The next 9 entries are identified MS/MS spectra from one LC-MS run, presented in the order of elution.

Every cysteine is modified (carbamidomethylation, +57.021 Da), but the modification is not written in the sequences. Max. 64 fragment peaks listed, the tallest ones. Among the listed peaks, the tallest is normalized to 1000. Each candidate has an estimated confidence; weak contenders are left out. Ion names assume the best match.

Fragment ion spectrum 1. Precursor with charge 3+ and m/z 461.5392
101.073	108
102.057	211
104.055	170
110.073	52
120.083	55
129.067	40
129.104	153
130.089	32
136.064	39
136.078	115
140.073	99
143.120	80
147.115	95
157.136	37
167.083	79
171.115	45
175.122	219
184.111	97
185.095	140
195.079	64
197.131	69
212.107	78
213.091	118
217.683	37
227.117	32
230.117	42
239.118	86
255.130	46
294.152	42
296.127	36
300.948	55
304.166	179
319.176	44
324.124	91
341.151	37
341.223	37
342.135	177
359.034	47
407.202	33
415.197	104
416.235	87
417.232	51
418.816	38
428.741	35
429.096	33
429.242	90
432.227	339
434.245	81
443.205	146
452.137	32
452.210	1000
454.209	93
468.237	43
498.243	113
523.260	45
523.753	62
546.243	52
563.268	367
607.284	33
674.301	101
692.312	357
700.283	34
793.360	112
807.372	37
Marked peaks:
m/z 147.115: y1 +K
m/z 294.152: y2 +M(+15.99)
m/z 498.243: y4 +GF
m/z 239.118: b2 +TH
m/z 454.209: b4 +QS
m/z 700.283: b6 +MD
m/z 129.104: y1-18
m/z 130.089: y1-17
m/z 434.245: y4-64
m/z 342.135: b6-17^2+
m/z 101.073: imm. Q
m/z 104.055: imm. M
m/z 110.073: imm. H
m/z 120.083: imm. F
Putative IDs:
1. THQSMDNAGFM(+15.99)K	90%
Backbone bonds with an ion: 6 of 11; Precursor neutral mass: 1381.596 Da

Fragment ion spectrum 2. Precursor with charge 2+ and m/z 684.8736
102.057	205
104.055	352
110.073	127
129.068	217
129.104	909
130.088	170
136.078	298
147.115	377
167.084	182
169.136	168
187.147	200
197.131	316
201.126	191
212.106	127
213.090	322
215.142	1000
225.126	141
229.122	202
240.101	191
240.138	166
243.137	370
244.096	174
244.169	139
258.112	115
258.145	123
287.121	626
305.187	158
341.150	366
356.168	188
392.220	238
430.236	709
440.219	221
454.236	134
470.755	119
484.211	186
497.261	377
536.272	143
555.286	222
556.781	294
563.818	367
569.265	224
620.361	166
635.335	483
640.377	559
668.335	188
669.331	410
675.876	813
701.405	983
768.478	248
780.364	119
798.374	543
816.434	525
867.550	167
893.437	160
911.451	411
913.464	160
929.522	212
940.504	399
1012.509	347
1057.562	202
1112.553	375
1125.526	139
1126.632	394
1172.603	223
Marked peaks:
m/z 701.405: y7
m/z 816.434: y8 +D
m/z 929.522: y9 +I
m/z 1172.603: y11 +DQ
m/z 635.335: y12^2+ +P
m/z 197.131: b2 +VP
m/z 440.219: b4 +DQ
m/z 668.335: b6 +ID
m/z 169.136: a2
Putative IDs:
1. VPDQIDPATIGSR	90%
Backbone bonds with an ion: 5 of 12; Protein match: Ribonuclease R (rnr, A0A1D2JW07); Species: Brochothrix thermosphacta; Precursor neutral mass: 1367.733 Da

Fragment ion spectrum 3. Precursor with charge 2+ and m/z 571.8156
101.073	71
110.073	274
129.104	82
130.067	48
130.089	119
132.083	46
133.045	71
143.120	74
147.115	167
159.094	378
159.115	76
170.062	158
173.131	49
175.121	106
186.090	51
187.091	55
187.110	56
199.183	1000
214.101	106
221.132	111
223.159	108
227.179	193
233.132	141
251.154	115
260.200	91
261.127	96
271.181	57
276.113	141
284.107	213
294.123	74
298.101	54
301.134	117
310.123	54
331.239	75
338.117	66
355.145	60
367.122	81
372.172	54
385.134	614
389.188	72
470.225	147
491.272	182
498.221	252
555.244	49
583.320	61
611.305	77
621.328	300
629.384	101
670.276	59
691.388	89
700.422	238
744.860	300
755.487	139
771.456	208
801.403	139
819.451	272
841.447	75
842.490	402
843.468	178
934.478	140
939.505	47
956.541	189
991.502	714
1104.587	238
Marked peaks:
m/z 175.121: y1 +R
m/z 629.384: y5
m/z 700.422: y6 +A
m/z 771.456: y7 +A
m/z 842.490: y8 +A
m/z 956.541: y9 +N
m/z 301.134: b2 +WN
m/z 372.172: b3 +A
m/z 271.181: y2-17
m/z 939.505: y9-17
m/z 284.107: b2-17
m/z 355.145: b3-17
m/z 159.094: imm. W
Putative IDs:
1. WNAAANNLIR	99%
Backbone bonds with an ion: 6 of 9; Protein match: N-acetylglucosamine-6-phosphate deacetylase (nagA, A0A1D2LZL7); Species: Brochothrix thermosphacta; Precursor neutral mass: 1141.617 Da

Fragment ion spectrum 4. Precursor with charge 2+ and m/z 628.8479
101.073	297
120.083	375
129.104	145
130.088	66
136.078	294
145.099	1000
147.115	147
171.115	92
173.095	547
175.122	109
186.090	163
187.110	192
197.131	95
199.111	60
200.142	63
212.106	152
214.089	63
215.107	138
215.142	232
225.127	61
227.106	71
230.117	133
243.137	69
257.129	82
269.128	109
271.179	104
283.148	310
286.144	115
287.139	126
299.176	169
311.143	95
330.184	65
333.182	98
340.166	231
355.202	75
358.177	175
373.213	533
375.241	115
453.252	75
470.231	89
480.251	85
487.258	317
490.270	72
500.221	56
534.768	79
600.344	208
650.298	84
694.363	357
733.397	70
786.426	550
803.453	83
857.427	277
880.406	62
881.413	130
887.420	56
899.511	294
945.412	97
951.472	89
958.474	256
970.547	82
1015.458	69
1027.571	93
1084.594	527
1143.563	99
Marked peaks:
m/z 147.115: y1 +K
m/z 373.213: y3 +PE
m/z 487.258: y4 +N
m/z 600.344: y5 +L
m/z 786.426: y6 +W
m/z 899.511: y7 +I
m/z 970.547: y8 +A
m/z 1027.571: y9 +G
m/z 1084.594: y10 +G
m/z 173.095: b2 +TA
m/z 230.117: b3 +G
m/z 287.139: b4 +G
m/z 358.177: b5 +A
m/z 129.104: y1-18
m/z 130.088: y1-17
m/z 355.202: y3-18
m/z 470.231: y4-17
m/z 212.106: b3-18
m/z 269.128: b4-18
m/z 340.166: b5-18
m/z 453.252: b6-18
m/z 145.099: a2
m/z 330.184: a5
m/z 186.090: int(AGG)
m/z 199.111: int(PE-28)
m/z 227.106: int(PE)
m/z 257.129: int(AGGA)
m/z 299.176: int(GGAI)
Putative IDs:
1. TAGGAIWLNPEK	99%
Backbone bonds with an ion: 9 of 11; Protein match: Tyrosine--tRNA ligase (tyrS, A0A1D2LXI2); Species: Brochothrix thermosphacta; Precursor neutral mass: 1255.681 Da

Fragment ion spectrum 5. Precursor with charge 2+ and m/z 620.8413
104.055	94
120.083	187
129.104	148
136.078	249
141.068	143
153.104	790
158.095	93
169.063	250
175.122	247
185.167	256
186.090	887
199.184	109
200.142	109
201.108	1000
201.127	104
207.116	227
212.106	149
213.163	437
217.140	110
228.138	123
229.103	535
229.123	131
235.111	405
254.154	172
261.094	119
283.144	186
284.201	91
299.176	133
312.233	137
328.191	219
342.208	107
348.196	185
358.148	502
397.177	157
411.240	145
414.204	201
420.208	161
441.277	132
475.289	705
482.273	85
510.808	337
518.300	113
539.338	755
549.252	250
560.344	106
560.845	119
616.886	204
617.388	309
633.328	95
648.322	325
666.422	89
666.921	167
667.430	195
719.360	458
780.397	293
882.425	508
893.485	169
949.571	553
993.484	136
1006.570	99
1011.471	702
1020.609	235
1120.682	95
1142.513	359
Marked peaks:
m/z 518.300: y5
m/z 633.328: y6 +D
m/z 893.485: y8 +LF
m/z 1006.570: y9 +L
m/z 235.111: b2 +YA
m/z 348.196: b3 +L
m/z 780.397: b7
m/z 129.104: y1-18
m/z 207.116: a2
m/z 120.083: imm. F
m/z 136.078: imm. Y
Putative IDs:
1. YALLFDGSQVK	90%
Backbone bonds with an ion: 5 of 10; Protein match: Cellobiose phosphorylase (CNY62_02920, A0A291KDV8); Species: Brochothrix thermosphacta; Precursor neutral mass: 1239.668 Da
Another precursor seems to contribute: ANLDLVLVAPNAKPPVAR, charge 3, m/z 620.04; its peaks: y1 175.122, b2 186.090, b3 299.176, b4 414.204, y5 539.338, y6 667.430, y9 949.571, y10 1020.609

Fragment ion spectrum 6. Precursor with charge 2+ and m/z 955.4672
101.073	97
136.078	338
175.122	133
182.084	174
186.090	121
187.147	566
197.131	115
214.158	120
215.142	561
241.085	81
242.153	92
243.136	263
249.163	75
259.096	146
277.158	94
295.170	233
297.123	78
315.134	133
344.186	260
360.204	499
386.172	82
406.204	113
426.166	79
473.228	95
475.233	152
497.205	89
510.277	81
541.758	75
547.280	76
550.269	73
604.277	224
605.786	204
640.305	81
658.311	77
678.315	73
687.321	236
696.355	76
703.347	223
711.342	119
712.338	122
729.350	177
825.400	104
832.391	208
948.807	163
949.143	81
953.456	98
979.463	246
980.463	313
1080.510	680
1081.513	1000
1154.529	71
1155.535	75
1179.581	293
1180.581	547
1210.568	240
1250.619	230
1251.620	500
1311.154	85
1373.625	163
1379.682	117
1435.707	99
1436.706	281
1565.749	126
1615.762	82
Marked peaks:
m/z 182.084: y1 +Y
m/z 295.170: y2 +L
m/z 510.277: b5
m/z 696.355: b6 +W
m/z 825.400: b7 +E
m/z 953.456: b8 +Q
m/z 541.758: b9^2+ +E
m/z 1210.568: b10 +Q
m/z 605.786: b10^2+
m/z 1373.625: b11 +Y
m/z 687.321: b11^2+
m/z 1615.762: b13 +LE
m/z 277.158: y2-18
m/z 406.204: y3-18
m/z 678.315: b11-18^2+
m/z 101.073: imm. Q
m/z 136.078: imm. Y
Putative IDs:
1. TTVHAWEQEQYLELY	99%
Backbone bonds with an ion: 9 of 14; Protein match: Glutamine synthetase (glnA, A0A1D2LWE1); Species: Brochothrix thermosphacta; Precursor neutral mass: 1908.920 Da
Another precursor seems to contribute: TLEEGQAVTFEVEDGQR, charge 2, m/z 954.47; its peaks: y1 175.122, b2 215.142, b3 344.186, y3 360.204, b4 473.228, y4 475.233, y5 604.277, b6 658.311, y6 703.347, b7 729.350, y7 832.391, y8 979.463, y9 1080.510, y10 1179.581, y11 1250.619, y13 1435.707

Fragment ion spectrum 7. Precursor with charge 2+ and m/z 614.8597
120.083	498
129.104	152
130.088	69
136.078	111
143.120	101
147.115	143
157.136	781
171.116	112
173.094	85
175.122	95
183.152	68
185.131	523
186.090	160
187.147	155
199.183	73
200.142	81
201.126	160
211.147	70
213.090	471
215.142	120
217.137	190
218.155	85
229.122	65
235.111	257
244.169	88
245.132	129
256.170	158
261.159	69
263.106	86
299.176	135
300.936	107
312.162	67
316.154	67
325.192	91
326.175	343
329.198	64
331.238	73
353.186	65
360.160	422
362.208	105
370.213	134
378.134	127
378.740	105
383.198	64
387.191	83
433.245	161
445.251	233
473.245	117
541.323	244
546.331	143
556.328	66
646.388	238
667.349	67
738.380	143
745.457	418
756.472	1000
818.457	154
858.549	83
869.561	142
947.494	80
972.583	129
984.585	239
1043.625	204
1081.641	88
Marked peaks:
m/z 147.115: y1 +K
m/z 261.159: y3 +GG
m/z 362.208: y4 +T
m/z 433.245: y5 +A
m/z 546.331: y6 +I
m/z 756.472: y8 +PI
m/z 378.740: y8^2+
m/z 869.561: y9 +L
m/z 984.585: y10 +D
m/z 1081.641: y11 +P
m/z 541.323: y11^2+
m/z 245.132: b2 +FP
m/z 360.160: b3 +D
m/z 473.245: b4 +L
m/z 129.104: y1-18
m/z 130.088: y1-17
m/z 217.137: a2
m/z 445.251: a4
m/z 326.175: int(PDL)
m/z 120.083: imm. F
Putative IDs:
1. FPDLPIIATGGK	99%
Backbone bonds with an ion: 9 of 11; Protein match: Hydrolase (BTBSAS_300013, A0A1D2KFI1); Species: Brochothrix thermosphacta; Precursor neutral mass: 1227.705 Da
Another precursor seems to contribute: AIANIVSEVIAK, charge 2, m/z 614.38; its peaks: b2 185.131, b3 256.170, y3 331.238, b4 370.213, y6 646.388, y7 745.457, y9 972.583, y10 1043.625

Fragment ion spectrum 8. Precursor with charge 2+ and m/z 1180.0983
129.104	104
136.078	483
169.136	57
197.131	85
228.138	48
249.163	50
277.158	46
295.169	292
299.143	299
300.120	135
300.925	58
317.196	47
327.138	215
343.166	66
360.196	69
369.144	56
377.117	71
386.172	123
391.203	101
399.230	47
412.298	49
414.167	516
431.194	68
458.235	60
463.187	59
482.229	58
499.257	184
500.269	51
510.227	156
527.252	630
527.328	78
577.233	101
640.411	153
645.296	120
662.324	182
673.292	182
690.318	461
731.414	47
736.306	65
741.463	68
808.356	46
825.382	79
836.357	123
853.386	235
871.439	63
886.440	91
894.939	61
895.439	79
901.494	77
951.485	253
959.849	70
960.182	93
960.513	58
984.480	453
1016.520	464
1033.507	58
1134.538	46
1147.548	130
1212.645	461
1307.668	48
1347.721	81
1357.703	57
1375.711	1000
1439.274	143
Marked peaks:
m/z 295.169: y2 +YI
m/z 458.235: y3 +Y
m/z 984.480: y8
m/z 1147.548: y9 +Y
m/z 412.298: b4
m/z 527.328: b5 +D
m/z 640.411: b6 +I
m/z 741.463: b7 +T
m/z 901.494: b8 +C
m/z 1016.520: b9 +D
m/z 1212.645: b11 +PV
m/z 1375.711: b12 +Y
m/z 894.939: b16^2+
m/z 951.485: b17^2+ +L
m/z 277.158: y2-18
m/z 1357.703: b12-18
m/z 1347.721: a12
m/z 169.136: int(PV-28)
m/z 197.131: int(PV)
m/z 228.138: int(NL)
m/z 299.143: int(YY-28)
m/z 327.138: int(YY)
m/z 343.166: int(DNL)
m/z 360.196: int(PVY)
m/z 377.117: int(TCD)
m/z 391.203: int(NLY)
m/z 399.230: int(LGLD)
m/z 414.167: int(PSDN)
m/z 463.187: int(YPSD)
m/z 527.252: int(PSDNL)
m/z 690.318: int(PSDNLY)
m/z 136.078: imm. Y
m/z 895.439: b16^2+ isotope
Putative IDs:
1. KLGLDITCDPVYPSDNLYYI	99%
Backbone bonds with an ion: 11 of 19; Protein match: DUF1846 domain-containing protein (BTBSAS_50129, A0A1D2LNM7); Species: Brochothrix thermosphacta; Precursor neutral mass: 2358.182 Da

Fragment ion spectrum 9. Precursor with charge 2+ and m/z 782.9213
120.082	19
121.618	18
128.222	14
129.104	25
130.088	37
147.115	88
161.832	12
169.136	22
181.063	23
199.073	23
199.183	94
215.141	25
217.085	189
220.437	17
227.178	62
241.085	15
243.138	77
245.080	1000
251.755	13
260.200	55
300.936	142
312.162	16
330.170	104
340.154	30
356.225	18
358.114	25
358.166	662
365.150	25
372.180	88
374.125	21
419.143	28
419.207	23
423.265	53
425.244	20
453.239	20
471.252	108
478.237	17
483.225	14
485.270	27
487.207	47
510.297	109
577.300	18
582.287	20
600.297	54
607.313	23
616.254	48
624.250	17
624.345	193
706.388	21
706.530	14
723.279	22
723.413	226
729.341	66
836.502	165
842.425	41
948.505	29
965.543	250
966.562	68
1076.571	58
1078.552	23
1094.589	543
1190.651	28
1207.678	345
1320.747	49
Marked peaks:
m/z 147.115: y1 +K
m/z 260.200: y2 +L
m/z 423.265: y3 +Y
m/z 510.297: y4 +S
m/z 624.345: y5 +N
m/z 723.413: y6 +V
m/z 836.502: y7 +L
m/z 965.543: y8 +E
m/z 1094.589: y9 +E
m/z 1207.678: y10 +I
m/z 1320.747: y11 +I
m/z 245.080: b2 +DE
m/z 358.166: b3 +I
m/z 471.252: b4 +I
m/z 600.297: b5 +E
m/z 729.341: b6 +E
m/z 842.425: b7 +L
m/z 129.104: y1-18
m/z 130.088: y1-17
m/z 607.313: y5-17
m/z 706.388: y6-17
m/z 1076.571: y9-18
m/z 1190.651: y10-17
m/z 340.154: b3-18
m/z 453.239: b4-18
m/z 582.287: b5-18
m/z 217.085: a2
m/z 330.170: a3
m/z 199.183: int(II-28)
m/z 215.141: int(EI-28)
m/z 227.178: int(II)
m/z 243.138: int(EI)
m/z 356.225: int(EII)
m/z 365.150: int(NSY)
m/z 372.180: int(IEE)
m/z 478.237: int(NSYL)
m/z 485.270: int(EIIE)
Putative IDs:
1. DEIIEELVNSYLK	99%
Backbone bonds with an ion: 11 of 12; Precursor neutral mass: 1563.828 Da

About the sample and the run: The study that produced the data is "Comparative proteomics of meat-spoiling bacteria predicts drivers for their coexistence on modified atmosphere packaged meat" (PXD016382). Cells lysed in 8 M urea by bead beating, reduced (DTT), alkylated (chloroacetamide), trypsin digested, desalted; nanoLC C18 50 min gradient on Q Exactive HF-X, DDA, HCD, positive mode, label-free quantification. Protease for the digest: trypsin. Spectra from Q Exactive HF-X, fragmentation method HCD.